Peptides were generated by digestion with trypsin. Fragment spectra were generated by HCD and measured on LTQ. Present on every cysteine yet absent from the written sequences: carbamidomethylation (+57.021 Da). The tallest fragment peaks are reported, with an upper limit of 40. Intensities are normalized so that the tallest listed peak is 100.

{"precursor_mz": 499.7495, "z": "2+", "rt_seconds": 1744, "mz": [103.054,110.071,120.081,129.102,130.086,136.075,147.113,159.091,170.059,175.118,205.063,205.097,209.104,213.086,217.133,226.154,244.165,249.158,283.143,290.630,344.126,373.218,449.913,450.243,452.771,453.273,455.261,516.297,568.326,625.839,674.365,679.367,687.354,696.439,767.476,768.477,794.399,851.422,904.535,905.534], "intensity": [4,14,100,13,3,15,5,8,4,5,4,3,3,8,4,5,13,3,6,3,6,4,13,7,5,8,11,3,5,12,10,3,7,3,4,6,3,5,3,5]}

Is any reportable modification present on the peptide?
No, none to report.

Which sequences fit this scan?
FGDFQLGSK [99%]

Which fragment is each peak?
120.081 = immonium F; 129.102 = y1-H2O+; 851.422 = y8+; 147.113 = y1+; 205.097 = b2+; 679.367 = y6+; 130.086 = y1-NH3+; 794.399 = y7+
Probable second peptide in the scan: FPDMVHALKPNPK [z=3] - 244.165 = y2+; 455.261 = y4+; 696.439 = y6+; 767.476 = y7+; 904.535 = y8+